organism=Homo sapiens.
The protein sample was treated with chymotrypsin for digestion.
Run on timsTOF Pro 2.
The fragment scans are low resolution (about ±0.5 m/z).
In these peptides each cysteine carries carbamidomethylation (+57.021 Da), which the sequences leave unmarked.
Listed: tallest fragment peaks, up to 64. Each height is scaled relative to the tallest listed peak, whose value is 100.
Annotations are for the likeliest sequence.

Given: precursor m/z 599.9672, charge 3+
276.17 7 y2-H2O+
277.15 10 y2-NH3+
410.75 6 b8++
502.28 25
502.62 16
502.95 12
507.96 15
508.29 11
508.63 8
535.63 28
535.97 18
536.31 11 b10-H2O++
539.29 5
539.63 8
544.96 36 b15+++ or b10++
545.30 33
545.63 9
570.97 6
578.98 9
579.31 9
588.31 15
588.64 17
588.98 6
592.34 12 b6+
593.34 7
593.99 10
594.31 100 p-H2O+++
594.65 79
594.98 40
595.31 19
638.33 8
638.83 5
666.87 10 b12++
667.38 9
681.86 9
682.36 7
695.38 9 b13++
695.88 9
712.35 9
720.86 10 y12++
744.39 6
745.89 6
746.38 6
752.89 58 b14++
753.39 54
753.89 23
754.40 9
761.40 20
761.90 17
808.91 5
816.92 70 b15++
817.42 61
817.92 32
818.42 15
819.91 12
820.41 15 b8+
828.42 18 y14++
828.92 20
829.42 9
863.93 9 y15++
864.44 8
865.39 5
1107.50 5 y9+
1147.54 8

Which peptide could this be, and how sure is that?
AASKPHVEIRQDGDQF
Confidence in the match: 99%
Alternatives: none

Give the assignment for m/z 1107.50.
What appears at m/z 1107.50 is y9+, namely the last 9 residues (EIRQDGDQF), charge 1+.

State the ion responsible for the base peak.
Assignment for m/z 594.31: p-H2O+++, i.e. the whole peptide after loss of water.

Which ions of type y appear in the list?
y9, y12, y14 and y15.

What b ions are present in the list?
b6, b8, b12, b13, b14 and b15.